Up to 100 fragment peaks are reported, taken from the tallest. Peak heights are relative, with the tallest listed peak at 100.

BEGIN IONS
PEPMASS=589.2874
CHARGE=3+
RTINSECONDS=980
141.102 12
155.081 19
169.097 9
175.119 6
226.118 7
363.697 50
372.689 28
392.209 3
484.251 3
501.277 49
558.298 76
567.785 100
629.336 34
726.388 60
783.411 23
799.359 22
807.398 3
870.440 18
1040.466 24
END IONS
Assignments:
175.119	y1+
501.277	y5+
558.298	y6+
629.336	y7+
726.388	y8+
363.697	y8++
783.411	y9+
392.209	y9++
870.440	y10+
484.251	y11++
169.097	b2+
226.118	b3+
799.359	b9+
1040.466	b12+
141.102	a2+
155.081	internal PG
Plausible peptides:
  APGDKGESGPSGPAGPTGAR (firm, 99%)
Theoretical neutral mass: 1764.8391 Da; Matched intensity: 76%; Protein: Collagen alpha-1(I) chain (COL1A1, P02452); Protein positions: 777-796; Termini: one end was not made by the enzyme; Residues the ladder does not order: A1-P2, D4-G9, P16-A19

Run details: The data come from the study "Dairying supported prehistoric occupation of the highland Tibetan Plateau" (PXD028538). The sample was sourced from Homo sapiens. The digest was prepared with trypsin. Data were collected on Q Exactive.